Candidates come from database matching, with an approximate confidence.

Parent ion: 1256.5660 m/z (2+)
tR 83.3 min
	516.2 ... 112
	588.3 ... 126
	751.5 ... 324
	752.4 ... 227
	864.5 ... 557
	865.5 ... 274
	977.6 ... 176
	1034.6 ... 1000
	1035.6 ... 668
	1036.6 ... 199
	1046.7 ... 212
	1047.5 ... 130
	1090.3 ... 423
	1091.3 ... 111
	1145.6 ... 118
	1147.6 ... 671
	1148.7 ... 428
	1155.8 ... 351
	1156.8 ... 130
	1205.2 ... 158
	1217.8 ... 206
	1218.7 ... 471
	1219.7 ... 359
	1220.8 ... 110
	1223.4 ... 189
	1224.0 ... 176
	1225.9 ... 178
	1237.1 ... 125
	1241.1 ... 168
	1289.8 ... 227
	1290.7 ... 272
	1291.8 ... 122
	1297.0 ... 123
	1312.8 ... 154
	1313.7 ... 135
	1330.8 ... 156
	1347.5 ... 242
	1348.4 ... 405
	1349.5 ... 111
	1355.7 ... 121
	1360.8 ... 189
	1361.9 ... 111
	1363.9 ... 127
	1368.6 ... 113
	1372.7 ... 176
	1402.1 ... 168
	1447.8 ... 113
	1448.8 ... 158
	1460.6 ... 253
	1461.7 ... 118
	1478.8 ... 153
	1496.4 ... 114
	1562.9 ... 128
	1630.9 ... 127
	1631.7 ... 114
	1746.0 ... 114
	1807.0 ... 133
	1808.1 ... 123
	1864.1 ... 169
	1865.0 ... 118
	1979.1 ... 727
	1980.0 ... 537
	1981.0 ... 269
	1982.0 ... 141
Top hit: AMMSIN[+0.9840]GDEDSAAALGLLYDYYK
Probability correct: 0.95
Modifications: deamidation on N6 | Formula: C110H166N24O39S2 | Theoretical neutral mass: 2511.1185 Da | Explained intensity: 66% | Backbone bonds with an ion: 17 of 22 | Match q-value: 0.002 | Neutral mass: 2511.117 Da | Order not fixed by the main ion series: A1-M2, D8-E9, D20-K23
Peak annotations:
	516.2 ... 112 "b5-18"
	588.3 ... 126 "y4"
	751.5 ... 324 "y5"
	752.4 ... 227 "?"
	864.5 ... 557 "y6"
	865.5 ... 274 "y6+i"
	977.6 ... 176 "y7"
	1034.6 ... 1000 "y8"
	1035.6 ... 668 "y8+i"
	1036.6 ... 199 "?"
	1046.7 ... 212 "y19(2+)"
	1047.5 ... 130 "?"
	1090.3 ... 423 "y20(2+)"
	1091.3 ... 111 "?"
	1145.6 ... 118 "?"
	1147.6 ... 671 "y9"
	1148.7 ... 428 "y9+i"
	1155.8 ... 351 "y21(2+)"
	1156.8 ... 130 "?"
	1205.2 ... 158 "?"
	1217.8 ... 206 "?"
	1218.7 ... 471 "y10"
	1219.7 ... 359 "y10+i"
	1220.8 ... 110 "?"
	1223.4 ... 189 "b12"
	1224.0 ... 176 "?"
	1225.9 ... 178 "?"
	1237.1 ... 125 "?"
	1241.1 ... 168 "?"
	1289.8 ... 227 "y11"
	1290.7 ... 272 "?"
	1291.8 ... 122 "?"
	1297.0 ... 123 "?"
	1312.8 ... 154 "?"
	1313.7 ... 135 "?"
	1330.8 ... 156 "?"
	1347.5 ... 242 "b14-18"
	1348.4 ... 405 "?"
	1349.5 ... 111 "?"
	1355.7 ... 121 "?"
	1360.8 ... 189 "y12"
	1361.9 ... 111 "y12+i"
	1363.9 ... 127 "?"
	1368.6 ... 113 "?"
	1372.7 ... 176 "?"
	1402.1 ... 168 "?"
	1447.8 ... 113 "y13"
	1448.8 ... 158 "?"
	1460.6 ... 253 "b15-18"
	1461.7 ... 118 "?"
	1478.8 ... 153 "b15"
	1496.4 ... 114 "?"
	1562.9 ... 128 "y14"
	1630.9 ... 127 "b17-18"
	1631.7 ... 114 "b17-18+i"
	1746.0 ... 114 "?"
	1807.0 ... 133 "y16"
	1808.1 ... 123 "y16+i"
	1864.1 ... 169 "y17"
	1865.0 ... 118 "y17+i"
	1979.1 ... 727 "y18"
	1980.0 ... 537 "y18+i"
	1981.0 ... 269 "?"
	1982.0 ... 141 "?"

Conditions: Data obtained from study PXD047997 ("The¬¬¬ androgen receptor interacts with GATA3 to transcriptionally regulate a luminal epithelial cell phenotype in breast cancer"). Organism(s): Homo sapiens. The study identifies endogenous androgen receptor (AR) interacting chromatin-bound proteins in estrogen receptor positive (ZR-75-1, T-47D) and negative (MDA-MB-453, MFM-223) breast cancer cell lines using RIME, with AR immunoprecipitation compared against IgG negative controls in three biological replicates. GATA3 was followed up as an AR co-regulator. Conditions of this sample: material: breast cancer cell line chromatin; extract: chromatin immunoprecipitation (RIME). Protein cleavage by trypsin. Fragmentation: CID; instrument: LTQ Orbitrap Velos. MS2 resolution: low (0.5 m/z tolerance).